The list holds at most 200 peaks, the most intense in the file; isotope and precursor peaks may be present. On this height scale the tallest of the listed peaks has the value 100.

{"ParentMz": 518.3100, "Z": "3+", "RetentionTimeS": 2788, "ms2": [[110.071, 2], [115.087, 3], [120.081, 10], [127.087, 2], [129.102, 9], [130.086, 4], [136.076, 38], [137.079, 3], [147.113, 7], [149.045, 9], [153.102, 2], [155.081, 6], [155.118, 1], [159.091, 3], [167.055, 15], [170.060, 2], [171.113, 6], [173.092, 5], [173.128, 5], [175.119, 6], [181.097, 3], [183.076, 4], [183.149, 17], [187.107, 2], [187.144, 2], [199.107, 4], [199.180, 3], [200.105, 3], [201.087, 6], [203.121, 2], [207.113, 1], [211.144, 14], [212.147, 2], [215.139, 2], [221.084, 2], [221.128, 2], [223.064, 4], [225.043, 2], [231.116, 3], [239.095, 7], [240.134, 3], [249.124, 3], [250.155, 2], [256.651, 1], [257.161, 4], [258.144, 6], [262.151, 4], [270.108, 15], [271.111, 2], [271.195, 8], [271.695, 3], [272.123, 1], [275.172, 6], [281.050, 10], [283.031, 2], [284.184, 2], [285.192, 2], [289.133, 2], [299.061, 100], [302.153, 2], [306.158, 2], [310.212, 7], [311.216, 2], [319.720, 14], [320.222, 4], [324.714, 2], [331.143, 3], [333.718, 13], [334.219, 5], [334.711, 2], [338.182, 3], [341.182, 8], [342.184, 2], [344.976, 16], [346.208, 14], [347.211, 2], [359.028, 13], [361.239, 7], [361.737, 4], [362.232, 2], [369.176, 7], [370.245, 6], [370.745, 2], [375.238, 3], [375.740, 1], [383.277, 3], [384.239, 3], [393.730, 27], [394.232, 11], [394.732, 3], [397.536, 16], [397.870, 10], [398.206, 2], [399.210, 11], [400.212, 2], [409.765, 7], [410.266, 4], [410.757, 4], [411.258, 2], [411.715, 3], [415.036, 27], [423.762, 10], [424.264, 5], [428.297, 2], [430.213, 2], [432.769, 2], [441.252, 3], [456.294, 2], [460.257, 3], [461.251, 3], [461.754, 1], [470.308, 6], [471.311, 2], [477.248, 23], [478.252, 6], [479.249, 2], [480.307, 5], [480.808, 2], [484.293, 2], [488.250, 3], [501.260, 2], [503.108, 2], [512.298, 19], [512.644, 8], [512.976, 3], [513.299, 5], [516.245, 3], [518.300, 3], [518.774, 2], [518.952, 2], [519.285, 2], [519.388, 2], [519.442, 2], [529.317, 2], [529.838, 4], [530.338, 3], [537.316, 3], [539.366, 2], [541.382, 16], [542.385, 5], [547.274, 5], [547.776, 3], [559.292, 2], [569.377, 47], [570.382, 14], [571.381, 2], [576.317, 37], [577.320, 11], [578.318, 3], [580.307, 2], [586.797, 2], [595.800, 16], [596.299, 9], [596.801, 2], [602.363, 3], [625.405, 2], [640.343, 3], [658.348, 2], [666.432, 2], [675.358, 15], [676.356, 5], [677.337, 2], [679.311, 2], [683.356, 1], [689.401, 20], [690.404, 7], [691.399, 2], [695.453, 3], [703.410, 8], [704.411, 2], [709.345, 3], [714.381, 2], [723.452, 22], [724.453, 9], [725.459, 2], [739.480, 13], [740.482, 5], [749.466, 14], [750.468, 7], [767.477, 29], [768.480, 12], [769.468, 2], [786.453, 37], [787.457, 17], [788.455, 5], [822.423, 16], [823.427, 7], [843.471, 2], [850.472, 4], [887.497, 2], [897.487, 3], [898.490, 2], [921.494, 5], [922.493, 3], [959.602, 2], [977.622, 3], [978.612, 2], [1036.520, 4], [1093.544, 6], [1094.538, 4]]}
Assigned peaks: 129.10 = y1-H2O, 130.09 = y1-NH3, 147.11 = y1, 199.18 = a2, 257.16 = y2-H2O, 258.14 = y2-NH3, 275.17 = y2, 285.19 = b5^2+, 302.15 = int VMA, 310.21 = int PLV, 311.22 = int PLV isotope, 324.71 = b6-H2O^2+, 331.14 = int MAQ, 333.72 = b6^2+, 334.22 = b6^2+ isotope, 346.21 = y3, 347.21 = y3 isotope, 375.24 = b7-H2O^2+, 375.74 = b7-H2O^2+ isotope, 383.28 = b3, 384.24 = b7^2+, 393.73 = y7^2+, 394.23 = y7^2+ isotope, 394.73 = y7^2+ 2nd isotope, 411.26 = int TPLV, 423.76 = b8-H2O^2+, 424.26 = b8-H2O^2+ isotope, 430.21 = int VMAQ, 432.77 = b8^2+, 441.25 = int PLVM, 456.29 = int LRSV, 470.31 = b4, 471.31 = b4 isotope, 477.25 = y4, 478.25 = y4 isotope, 480.31 = b9-H2O^2+, 480.81 = b9-H2O^2+ isotope, 529.84 = b10-H2O^2+, 530.34 = b10-H2O^2+ isotope, 541.38 = a5, 542.39 = a5 isotope, 559.29 = y5-NH3, 569.38 = b5, 570.38 = b5 isotope, 571.38 = b5 2nd isotope, 576.32 = y5, 577.32 = y5 isotope, 578.32 = y5 2nd isotope, 640.34 = int PLVMAQ, 666.43 = b6, 689.40 = y6, 690.40 = y6 isotope, 739.48 = a7, 740.48 = a7 isotope, 749.47 = b7-H2O, 750.47 = b7-H2O isotope, 767.48 = b7, 768.48 = b7 isotope, 786.45 = y7, 787.46 = y7 isotope, 788.46 = y7 2nd isotope, 887.50 = y8, 959.60 = b9-H2O, 977.62 = b9
Sequence: LLRSVPTPLVMAQK, 0.90
Elemental formula: C70H125N19O18S
Calculated mass: 1551.9171 Da
Mass error: -5.7 ppm
Matched intensity: 40%
Protein match: Proline and serine-rich protein 2 (PROSER2, Q86WR7)
Residues: 187-200
Protein's organism: Homo sapiens
Neutral mass: 1551.908 Da

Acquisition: The sample is from Homo sapiens. Digestion of the proteins employed trypsin. Fragmentation | HCD.